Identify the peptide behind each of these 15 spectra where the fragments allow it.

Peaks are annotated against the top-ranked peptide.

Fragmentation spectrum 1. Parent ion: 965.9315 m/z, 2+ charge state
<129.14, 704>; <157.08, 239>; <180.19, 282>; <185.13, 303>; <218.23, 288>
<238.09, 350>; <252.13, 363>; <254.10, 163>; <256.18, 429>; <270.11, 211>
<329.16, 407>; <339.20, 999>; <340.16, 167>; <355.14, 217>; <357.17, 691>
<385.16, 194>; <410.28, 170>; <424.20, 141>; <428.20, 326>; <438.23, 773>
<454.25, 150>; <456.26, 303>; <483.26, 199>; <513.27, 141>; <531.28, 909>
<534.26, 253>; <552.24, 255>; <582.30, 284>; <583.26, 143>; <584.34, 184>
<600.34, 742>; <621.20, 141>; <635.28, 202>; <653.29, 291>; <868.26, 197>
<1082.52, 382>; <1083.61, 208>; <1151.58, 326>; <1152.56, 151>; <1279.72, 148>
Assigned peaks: 339.20 (b4-18) | 531.28 (y5) | 438.23 (b5-18) | 600.34 (y6-98) | 129.14 (y1-18) | 357.17 (b4) | 256.18 (b3) | 1082.52 (y11-98) | 238.09 (b3-18) | 456.26 (b5) | 185.13 (b2) | 653.29 (b7-98) | 218.23 (y2) | 157.08 (a2) | 584.34 (b6) | 513.27 (y5-18)
Candidates, best first:
1. SPATVKS(ph)PGEAKS(ph)PSEAK - 95%
Monoisotopic mass: 1929.8486 Da | Backbone bonds with an ion: 7 of 17 | Neutral mass: 1929.848 Da

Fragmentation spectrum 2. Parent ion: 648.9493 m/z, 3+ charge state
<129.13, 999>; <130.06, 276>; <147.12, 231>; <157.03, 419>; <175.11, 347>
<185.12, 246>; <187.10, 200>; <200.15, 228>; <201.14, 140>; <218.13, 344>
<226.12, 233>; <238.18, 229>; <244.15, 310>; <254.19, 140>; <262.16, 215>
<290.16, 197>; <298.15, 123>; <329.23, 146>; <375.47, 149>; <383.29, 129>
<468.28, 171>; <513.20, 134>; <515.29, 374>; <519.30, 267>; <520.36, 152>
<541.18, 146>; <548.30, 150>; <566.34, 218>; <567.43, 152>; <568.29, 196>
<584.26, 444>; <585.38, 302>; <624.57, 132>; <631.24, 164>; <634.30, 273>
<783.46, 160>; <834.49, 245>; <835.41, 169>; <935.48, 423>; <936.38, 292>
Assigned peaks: 129.13 (y1-18) | 584.26 (y6-98 or y12-98^2+) | 935.48 (b9) | 157.03 (a2) | 515.29 (y5) | 218.13 (y2) | 936.38 (b9 isotope) | 519.30 (b11-98^2+) | 185.12 (b2) | 147.12 (y1) | 200.15 (y2-18) | 568.29 (b11^2+) | 468.28 (b9^2+) | 783.46 (y8-98) | 329.23 (y3-18) | 254.19 (b3-98)
Candidates, best first:
1. SPS(ph)EAKSPAEAKS(ph)PAEAK - 45%
2. SPSEAKS(ph)PAEAKS(ph)PAEAK - 45%
3. S(ph)PSEAKSPAEAKS(ph)PAEAK - 10%
The site of the modification is ambiguous.
Neutral mass: 1943.826 Da

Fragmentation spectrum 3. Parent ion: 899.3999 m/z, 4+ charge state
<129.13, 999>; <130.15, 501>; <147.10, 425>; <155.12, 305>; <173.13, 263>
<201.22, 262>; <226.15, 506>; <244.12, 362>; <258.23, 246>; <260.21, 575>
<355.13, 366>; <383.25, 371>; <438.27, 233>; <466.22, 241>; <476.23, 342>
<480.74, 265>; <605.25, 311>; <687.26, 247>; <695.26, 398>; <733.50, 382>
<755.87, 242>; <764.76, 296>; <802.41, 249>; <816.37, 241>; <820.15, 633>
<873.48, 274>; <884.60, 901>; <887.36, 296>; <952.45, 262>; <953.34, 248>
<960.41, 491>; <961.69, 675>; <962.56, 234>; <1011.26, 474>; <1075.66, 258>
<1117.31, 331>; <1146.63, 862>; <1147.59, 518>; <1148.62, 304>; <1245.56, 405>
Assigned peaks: no assignments
Candidates, best first: no confident match
Neutral mass: 3593.570 Da

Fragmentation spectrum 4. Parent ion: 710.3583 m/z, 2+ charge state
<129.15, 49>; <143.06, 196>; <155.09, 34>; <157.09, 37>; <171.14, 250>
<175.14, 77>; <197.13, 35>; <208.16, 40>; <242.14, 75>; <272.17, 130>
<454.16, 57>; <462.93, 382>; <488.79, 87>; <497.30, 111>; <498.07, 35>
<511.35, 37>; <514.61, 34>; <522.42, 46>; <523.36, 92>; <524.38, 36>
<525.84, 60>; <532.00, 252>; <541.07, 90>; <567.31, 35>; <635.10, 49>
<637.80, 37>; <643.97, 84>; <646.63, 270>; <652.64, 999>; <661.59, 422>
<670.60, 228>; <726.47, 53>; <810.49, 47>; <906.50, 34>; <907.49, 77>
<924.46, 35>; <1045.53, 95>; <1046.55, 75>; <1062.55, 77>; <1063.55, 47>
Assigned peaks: 661.59 (parent-98^2+) | 462.93 (y9^2+) | 171.14 (b2) | 143.06 (a2) | 272.17 (y2) | 497.30 (y10-98^2+) | 523.36 (y4-18) | 541.07 (y11-98^2+) | 907.49 (y9-17) | 175.14 (y1) | 242.14 (b3) | 525.84 (b12-98^2+) | 726.47 (y7) | 810.49 (y8-17) | 157.09 (y1-18) | 924.46 (y9) | 906.50 (y9-18)
Candidates, best first:
1. GLASS(ph)PTGGALRPR - 98%
Monoisotopic mass: 1418.7031 Da | Backbone bonds with an ion: 6 of 13 | Neutral mass: 1418.702 Da

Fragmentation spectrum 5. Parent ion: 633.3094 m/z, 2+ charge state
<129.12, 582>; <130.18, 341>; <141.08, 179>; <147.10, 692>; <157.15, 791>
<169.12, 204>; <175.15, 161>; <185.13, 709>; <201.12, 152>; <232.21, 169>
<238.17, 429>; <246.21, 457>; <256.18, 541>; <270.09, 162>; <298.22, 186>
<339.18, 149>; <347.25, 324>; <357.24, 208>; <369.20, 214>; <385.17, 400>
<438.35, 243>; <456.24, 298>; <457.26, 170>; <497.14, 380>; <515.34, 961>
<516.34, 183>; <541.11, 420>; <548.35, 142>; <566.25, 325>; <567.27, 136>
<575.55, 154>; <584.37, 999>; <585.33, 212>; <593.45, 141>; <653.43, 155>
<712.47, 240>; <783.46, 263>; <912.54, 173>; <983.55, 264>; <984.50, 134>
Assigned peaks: 515.34 (y5) | 157.15 (a2) | 185.13 (b2) | 147.10 (y1) | 129.12 (y1-18) | 256.18 (b3) | 246.21 (y2) | 238.17 (b3-18) | 541.11 (y11-98^2+ or y10^2+) | 385.17 (b4) | 347.25 (y3) | 456.24 (b5) | 983.55 (y10-98) | 783.46 (y8-98) | 438.35 (b5-18) | 712.47 (y7-98) | 357.24 (a4) | 516.34 (y5 isotope) | 912.54 (y9-98) | 653.43 (b7-98) | 984.50 (y10-98 isotope)
Candidates, best first:
1. SPAEAKS(ph)PATVK - 99%
Monoisotopic mass: 1264.6064 Da | Backbone bonds with an ion: 8 of 11 | Neutral mass: 1264.604 Da

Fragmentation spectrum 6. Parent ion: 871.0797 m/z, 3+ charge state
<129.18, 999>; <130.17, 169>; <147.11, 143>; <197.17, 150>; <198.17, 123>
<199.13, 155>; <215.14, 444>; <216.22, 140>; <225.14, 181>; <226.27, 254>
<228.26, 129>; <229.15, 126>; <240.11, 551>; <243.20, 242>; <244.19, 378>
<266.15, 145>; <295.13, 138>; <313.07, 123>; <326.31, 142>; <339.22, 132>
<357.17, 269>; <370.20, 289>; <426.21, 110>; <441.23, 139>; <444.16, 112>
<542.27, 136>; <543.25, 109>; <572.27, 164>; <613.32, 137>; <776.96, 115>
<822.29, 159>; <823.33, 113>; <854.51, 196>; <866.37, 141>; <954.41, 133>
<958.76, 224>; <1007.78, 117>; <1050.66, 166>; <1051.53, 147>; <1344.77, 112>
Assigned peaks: 129.18 (y1-18) | 215.14 (a2) | 244.19 (y2) | 370.20 (y4-98) | 243.20 (b2) | 854.51 (y9-98) | 225.14 (b2-18) | 1050.66 (y11-98) | 147.11 (y1) | 441.23 (y5-98) | 613.32 (y7-98) | 542.27 (y6-98) | 313.07 (y3-98) | 1007.78 (y19-98^2+ or y18^2+)
Candidates, best first:
1. ELEKPMQSKPQS(ph)PVIQATAGS(ph)PK - 80%
2. ELEKPMQS(ph)KPQSPVIQATAGS(ph)PK - 15%
The site of the modification is ambiguous.
Neutral mass: 2610.217 Da

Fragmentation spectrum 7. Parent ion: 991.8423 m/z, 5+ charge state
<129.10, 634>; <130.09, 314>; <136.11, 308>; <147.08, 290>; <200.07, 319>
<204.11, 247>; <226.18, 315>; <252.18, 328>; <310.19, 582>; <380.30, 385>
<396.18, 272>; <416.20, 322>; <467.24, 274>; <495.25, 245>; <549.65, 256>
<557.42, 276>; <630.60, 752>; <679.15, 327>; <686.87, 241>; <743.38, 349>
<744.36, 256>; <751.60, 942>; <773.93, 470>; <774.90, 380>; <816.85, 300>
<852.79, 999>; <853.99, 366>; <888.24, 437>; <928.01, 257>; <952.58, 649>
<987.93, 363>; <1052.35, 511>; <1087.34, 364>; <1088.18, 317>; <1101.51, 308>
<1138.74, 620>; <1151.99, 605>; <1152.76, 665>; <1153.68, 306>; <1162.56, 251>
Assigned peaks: no assignments
Candidates, best first: not identified
Neutral mass: 4954.175 Da

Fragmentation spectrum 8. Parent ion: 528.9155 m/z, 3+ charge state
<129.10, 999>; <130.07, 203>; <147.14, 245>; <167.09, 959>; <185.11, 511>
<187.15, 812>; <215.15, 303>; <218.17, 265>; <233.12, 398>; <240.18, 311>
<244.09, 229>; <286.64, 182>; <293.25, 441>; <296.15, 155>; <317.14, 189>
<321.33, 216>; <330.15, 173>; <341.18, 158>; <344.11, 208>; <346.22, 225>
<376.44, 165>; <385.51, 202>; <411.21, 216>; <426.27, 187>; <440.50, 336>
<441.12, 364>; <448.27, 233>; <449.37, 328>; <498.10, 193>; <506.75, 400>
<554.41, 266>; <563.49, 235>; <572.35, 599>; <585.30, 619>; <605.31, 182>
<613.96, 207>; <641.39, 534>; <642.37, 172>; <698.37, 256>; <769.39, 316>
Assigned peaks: 129.10 (y1-18) | 572.35 (y5) | 506.75 (b9-98^2+ or y9-98^2+) | 233.12 (a2) | 449.37 (y8-98^2+) | 554.41 (y5-18) | 218.17 (y2) | 147.14 (y1) | 563.49 (y10-98^2+) | 346.22 (y3) | 321.33 (y6-98^2+) | 344.11 (b3-18) | 613.96 (y11-98^2+) | 385.51 (y7-98^2+) | 498.10 (y8^2+ or b8-18^2+)
Candidates, best first:
1. EMTLDQKS(ph)PEKAK - 99%
Monoisotopic mass: 1583.7266 Da | Backbone bonds with an ion: 4 of 12 | Neutral mass: 1583.725 Da

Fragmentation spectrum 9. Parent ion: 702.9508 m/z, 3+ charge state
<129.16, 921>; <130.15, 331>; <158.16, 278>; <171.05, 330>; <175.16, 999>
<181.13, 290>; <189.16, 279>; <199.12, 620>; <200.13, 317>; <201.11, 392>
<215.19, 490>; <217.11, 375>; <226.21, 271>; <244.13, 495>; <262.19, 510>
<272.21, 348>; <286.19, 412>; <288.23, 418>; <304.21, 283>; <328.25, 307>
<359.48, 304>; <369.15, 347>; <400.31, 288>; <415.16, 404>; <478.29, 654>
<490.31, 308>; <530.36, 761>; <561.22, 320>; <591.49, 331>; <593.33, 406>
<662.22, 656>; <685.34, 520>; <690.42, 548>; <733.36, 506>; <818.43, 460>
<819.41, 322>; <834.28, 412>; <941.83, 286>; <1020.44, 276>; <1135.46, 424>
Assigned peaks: 175.16 (y1) | 662.22 (y6-98) | 478.29 (y4) | 199.12 (b2-18) | 262.19 (y2) | 733.36 (y7-98) | 593.33 (y5) | 415.16 (b4-18) | 217.11 (b2) | 189.16 (a2) | 158.16 (y1-17) | 1020.44 (y10-98)
Candidates, best first:
1. ESESEAKLDGETAS(ph)DSESR - 95%
Monoisotopic mass: 2105.8274 Da | Backbone bonds with an ion: 5 of 18 | Neutral mass: 2105.831 Da

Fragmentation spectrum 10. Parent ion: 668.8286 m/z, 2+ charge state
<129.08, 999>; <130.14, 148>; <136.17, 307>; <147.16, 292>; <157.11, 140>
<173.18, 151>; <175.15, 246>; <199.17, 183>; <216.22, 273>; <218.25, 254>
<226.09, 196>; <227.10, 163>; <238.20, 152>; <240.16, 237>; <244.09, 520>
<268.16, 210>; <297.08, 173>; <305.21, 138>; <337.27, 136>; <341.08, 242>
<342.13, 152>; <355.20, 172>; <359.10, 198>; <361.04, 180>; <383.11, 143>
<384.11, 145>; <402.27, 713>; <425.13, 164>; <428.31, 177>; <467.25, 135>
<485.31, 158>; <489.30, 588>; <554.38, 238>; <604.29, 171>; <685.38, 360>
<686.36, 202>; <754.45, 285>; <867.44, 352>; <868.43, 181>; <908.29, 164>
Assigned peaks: 129.08 (y1-18) | 402.27 (y4) | 489.30 (y5) | 244.09 (b2) | 685.38 (y7) | 867.44 (y9-98) | 147.16 (y1) | 754.45 (y8-98) | 216.22 (a2) | 218.25 (y2) | 554.38 (b5-98) | 686.36 (y7 isotope) | 226.09 (b2-18) | 868.43 (y9-98 isotope) | 355.20 (b3-17) | 485.31 (b4) | 305.21 (y3) | 467.25 (b4-18)
Candidates, best first:
1. NEKLS(ph)PVSPSAK - 99%
Monoisotopic mass: 1335.6435 Da | Backbone bonds with an ion: 8 of 11 | Neutral mass: 1335.643 Da

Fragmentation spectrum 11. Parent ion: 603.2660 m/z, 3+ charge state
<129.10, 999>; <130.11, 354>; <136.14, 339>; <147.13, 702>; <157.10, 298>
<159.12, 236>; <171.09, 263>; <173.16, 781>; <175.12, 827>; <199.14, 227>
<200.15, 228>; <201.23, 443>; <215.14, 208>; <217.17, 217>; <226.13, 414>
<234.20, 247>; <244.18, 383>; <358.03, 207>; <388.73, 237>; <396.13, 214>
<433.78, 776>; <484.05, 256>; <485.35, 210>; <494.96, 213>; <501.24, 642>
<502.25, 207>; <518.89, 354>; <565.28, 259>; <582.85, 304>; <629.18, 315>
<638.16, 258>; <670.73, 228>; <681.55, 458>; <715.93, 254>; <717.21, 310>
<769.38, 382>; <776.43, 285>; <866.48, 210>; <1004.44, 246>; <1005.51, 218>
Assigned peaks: no assignments
Candidates, best first: no confident match
Neutral mass: 1806.776 Da

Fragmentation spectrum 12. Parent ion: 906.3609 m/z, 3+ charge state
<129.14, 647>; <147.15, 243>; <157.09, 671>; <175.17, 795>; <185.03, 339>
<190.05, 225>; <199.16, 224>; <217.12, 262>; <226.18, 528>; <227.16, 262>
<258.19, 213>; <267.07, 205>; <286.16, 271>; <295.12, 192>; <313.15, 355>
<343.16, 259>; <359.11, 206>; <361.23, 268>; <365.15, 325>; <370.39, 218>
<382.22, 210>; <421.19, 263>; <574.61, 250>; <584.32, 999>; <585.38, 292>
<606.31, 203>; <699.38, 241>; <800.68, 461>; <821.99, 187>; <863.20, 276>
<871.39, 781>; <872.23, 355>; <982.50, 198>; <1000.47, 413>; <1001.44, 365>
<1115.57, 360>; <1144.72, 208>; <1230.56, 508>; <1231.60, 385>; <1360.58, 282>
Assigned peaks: 584.32 (y4) | 175.17 (y1) | 871.39 (y7) | 157.09 (a2 or y1-18) | 1230.56 (y10) | 800.68 (y6) | 1000.47 (y8) | 1231.60 (y10 isotope) | 1115.57 (y9) | 313.15 (b3) | 872.23 (y7 isotope) | 185.03 (b2) | 585.38 (y4 isotope) | 421.19 (y3) | 699.38 (y5) | 370.39 (b4) | 982.50 (y8-18) | 295.12 (b3-18)
Candidates, best first:
1. SPQGSSESTS(ph)SDKEDDEATDYVFR - 25%
2. SPQGSSESTSS(ph)DKEDDEATDYVFR - 20%
3. SPQGSSES(ph)TSSDKEDDEATDYVFR - 20%
4. SPQGSS(ph)ESTSSDKEDDEATDYVFR - 15%
The site of the modification is ambiguous.
Neutral mass: 2716.061 Da

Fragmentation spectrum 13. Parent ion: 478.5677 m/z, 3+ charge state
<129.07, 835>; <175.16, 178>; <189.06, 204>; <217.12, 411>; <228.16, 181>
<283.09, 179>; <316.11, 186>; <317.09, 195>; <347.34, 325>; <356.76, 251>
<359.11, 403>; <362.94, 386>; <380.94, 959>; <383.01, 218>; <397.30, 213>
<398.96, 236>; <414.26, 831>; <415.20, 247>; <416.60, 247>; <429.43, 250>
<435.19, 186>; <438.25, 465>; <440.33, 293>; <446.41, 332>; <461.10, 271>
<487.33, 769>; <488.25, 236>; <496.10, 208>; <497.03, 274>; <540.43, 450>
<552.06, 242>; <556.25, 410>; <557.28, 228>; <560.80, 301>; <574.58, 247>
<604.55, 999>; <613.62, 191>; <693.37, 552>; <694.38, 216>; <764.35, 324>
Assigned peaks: 604.55 (y11-98^2+) | 129.07 (y1-18) | 487.33 (y4) | 556.25 (y5-98) | 347.34 (y6-98^2+) | 560.80 (y10-98^2+) | 488.25 (y4 isotope) | 383.01 (y7-98^2+) | 496.10 (y8^2+ or y9-98^2+) | 317.09 (a3)
Candidates, best first:
1. KSEVQAHS(ph)PSRK - 98%
Monoisotopic mass: 1432.6824 Da | Backbone bonds with an ion: 1 of 11 | Neutral mass: 1432.681 Da

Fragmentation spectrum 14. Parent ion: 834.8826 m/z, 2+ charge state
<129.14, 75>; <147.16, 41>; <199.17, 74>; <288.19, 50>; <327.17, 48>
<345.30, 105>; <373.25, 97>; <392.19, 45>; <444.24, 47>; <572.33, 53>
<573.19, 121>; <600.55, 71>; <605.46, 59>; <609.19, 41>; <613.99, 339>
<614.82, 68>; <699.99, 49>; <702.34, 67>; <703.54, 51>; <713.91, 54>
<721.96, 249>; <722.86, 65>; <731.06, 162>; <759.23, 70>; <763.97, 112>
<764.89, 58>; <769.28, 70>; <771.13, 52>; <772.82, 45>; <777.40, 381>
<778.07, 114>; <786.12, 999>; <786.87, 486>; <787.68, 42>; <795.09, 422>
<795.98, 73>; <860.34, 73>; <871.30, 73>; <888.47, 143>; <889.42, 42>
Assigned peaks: 786.12 (parent-98^2+) | 613.99 (b11-98^2+) | 888.47 (b8) | 573.19 (b5) | 345.30 (y3 or a3) | 373.25 (b3) | 871.30 (b8-17) | 759.23 (b7) | 702.34 (b6) | 327.17 (y3-18) | 444.24 (b4) | 889.42 (b8 isotope) | 147.16 (y1)
Candidates, best first:
1. RSEAEEGEVRT(ph)PTK - 95%
2. RSEAEEGEVRTPT(ph)K - 5%
The site of the modification is ambiguous.
Monoisotopic mass: 1667.7516 Da | Backbone bonds with an ion: 7 of 13 | Neutral mass: 1667.751 Da

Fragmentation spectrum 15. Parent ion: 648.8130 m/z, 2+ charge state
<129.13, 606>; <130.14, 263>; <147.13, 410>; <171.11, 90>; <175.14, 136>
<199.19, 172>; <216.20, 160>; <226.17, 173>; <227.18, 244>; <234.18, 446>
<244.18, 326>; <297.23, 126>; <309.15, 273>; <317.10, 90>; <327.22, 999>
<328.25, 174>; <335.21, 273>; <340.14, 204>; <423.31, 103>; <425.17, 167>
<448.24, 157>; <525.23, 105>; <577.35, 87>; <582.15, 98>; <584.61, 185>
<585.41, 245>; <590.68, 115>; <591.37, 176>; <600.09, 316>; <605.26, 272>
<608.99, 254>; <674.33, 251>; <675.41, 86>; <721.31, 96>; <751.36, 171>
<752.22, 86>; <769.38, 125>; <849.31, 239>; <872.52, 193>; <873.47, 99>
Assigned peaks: 327.22 (b3-98) | 129.13 (a1) | 234.18 (y2) | 147.13 (y1) | 244.18 (b2) | 600.09 (parent-98^2+) | 335.21 (y3) | 605.26 (b5-18) | 674.33 (y6) | 227.18 (b2-17) | 849.31 (b7) | 872.52 (y8) | 226.17 (b2-18) | 751.36 (b7-98) | 425.17 (b3) | 216.20 (a2) | 448.24 (y4) | 525.23 (b5-98) | 873.47 (y8 isotope) | 577.35 (y5) | 675.41 (y6 isotope) | 752.22 (b7-98 isotope)
Candidates, best first:
1. RST(ph)PTPELTSK - 75%
2. RS(ph)TPTPELTSK - 20%
The site of the modification is ambiguous.
Neutral mass: 1295.611 Da

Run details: The specimen is from Mus musculus. Spinal cord lysates (100 µg) separated by 10% SDS-PAGE, Coomassie stained, each lane cut into six slices, in-gel trypsin digestion, C18 desalting; LC-MS/MS on Orbitrap Fusion Lumos. Note that the instrument was Orbitrap Fusion Lumos. The fragment scans are low resolution (about ±0.5 m/z).